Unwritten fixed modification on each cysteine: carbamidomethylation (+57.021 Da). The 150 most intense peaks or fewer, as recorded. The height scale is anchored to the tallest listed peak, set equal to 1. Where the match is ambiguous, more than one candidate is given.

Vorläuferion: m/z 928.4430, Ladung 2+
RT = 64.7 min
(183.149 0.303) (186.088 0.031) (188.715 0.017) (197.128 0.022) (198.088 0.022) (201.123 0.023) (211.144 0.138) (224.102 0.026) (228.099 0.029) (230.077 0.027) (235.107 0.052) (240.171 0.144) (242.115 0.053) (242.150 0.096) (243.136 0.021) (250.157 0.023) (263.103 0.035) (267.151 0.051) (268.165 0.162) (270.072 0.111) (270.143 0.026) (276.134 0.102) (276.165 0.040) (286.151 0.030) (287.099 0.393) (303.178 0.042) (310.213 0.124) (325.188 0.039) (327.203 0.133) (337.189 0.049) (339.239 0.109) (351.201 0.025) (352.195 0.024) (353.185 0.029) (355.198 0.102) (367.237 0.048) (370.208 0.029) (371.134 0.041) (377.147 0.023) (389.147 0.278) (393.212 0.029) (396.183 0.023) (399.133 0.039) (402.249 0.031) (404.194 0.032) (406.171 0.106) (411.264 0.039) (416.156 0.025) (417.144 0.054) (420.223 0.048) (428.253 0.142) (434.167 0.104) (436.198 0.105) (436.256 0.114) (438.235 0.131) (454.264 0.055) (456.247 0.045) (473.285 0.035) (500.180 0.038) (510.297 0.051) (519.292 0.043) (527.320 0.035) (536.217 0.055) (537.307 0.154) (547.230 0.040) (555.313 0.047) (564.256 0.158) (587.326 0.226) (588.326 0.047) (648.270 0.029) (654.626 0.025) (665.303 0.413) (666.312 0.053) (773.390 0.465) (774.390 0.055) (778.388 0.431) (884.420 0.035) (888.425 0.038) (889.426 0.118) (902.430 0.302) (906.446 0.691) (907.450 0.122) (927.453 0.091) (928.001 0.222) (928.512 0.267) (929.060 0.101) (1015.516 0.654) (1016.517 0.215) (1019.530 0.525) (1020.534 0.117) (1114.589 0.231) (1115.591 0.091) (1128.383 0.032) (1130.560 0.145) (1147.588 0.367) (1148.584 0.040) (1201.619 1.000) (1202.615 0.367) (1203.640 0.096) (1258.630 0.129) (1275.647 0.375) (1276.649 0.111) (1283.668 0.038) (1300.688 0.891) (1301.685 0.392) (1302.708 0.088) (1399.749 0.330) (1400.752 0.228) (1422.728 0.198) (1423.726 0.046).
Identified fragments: y2 276.165, y3 436.198, y4 564.256, y5 665.303, y6 778.388, y7 906.446, y8 1019.530, y9 1147.588, y10 1275.647, y11 1422.728, b3 287.099, b4 434.167, y4-NH3 547.230, y5-NH3 648.270, y7-NH3 889.426, y9-NH3 1130.560, y10-NH3 1258.630, b3-NH3 270.072, b4-H2O 416.156, b4-NH3 417.144, a4 406.171, internal QQI 370.208, internal NDF 377.147, internal FQQ 404.194, y5 isotope 666.312, y7 isotope 907.450, y8 isotope 1020.534, y9 isotope 1148.584, y10 isotope 1276.649, y11 isotope 1423.726
Call: GNDFFQQIQLTQCTR
P(correct): 99%
Other possibilities: none
Modified residues: only the fixed ones
Mass error: +1.7 ppm
Explained intensity: 34%
Neutral mass: 1854.871 Da
Stretches of unproven order: G1-D3, T14-R15

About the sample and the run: Experimental condition: organism: Escherichia coli prey with Bdellovibrio bacteriovorus predator; strain: B. bacteriovorus HD100 Δbd0875 on E. coli S17-1; material: empty bdelloplasts enriched by Percoll gradient; genotype: predator deletion of bd0875 (MIDAS adhesin). Proteins were cut into peptides with trypsin. Instrument and fragmentation method: Q Exactive, HCD.